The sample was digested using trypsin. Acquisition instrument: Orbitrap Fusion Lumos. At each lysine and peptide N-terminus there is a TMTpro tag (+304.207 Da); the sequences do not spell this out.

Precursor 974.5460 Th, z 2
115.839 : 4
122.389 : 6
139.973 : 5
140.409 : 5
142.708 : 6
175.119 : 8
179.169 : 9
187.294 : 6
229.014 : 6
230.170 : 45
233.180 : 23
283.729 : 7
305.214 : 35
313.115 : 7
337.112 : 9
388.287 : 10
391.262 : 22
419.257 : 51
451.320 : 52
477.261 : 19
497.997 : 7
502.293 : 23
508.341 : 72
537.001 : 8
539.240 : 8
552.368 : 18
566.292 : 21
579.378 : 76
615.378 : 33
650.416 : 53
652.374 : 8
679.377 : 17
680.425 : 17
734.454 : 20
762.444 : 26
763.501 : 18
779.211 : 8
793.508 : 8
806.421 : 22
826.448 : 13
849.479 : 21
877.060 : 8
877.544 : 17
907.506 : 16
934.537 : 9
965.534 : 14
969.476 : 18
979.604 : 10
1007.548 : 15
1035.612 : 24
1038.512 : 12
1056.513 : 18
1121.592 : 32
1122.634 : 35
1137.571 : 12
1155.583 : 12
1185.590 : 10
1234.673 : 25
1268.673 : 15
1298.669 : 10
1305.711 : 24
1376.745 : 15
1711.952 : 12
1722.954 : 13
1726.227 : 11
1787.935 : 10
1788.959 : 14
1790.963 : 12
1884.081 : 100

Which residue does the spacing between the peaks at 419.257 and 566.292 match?
The distance between the peaks is 147.035, which fits the residue mass of methionine (M) with oxidation, 147.035.

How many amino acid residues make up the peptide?
It contains 13 residues.

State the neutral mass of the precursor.
Neutral mass = 2 × (m/z − 1.00728) = 1947.077 Da.

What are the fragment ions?
451.320 -> y1 +K, 508.341 -> y2 +G, 579.378 -> y3 +A, 650.416 -> y4 +A, 763.501 -> y5 +I, 877.544 -> y6 +N, 1035.612 -> y8 +GT, 1122.634 -> y9 +S, 419.257 -> b1 +N, 566.292 -> b2 +M(+15.99), 679.377 -> b3 +L, 826.448 -> b4 +F, 1185.590 -> b8, 1298.669 -> b9 +I, 502.293 -> b2-CH4SO, 615.378 -> b3-CH4SO, 762.444 -> b4-CH4SO, 849.479 -> b5-CH4SO, 1007.548 -> b7-CH4SO, 1121.592 -> b8-CH4SO, 1234.673 -> b9-CH4SO, 1305.711 -> b10-CH4SO, 1376.745 -> b11-CH4SO, 391.262 -> a1, 965.534 -> p-H2O 2+, 305.214 -> whole tag

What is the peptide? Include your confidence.
NM(+15.99)LFSGTNIAAGK, 99%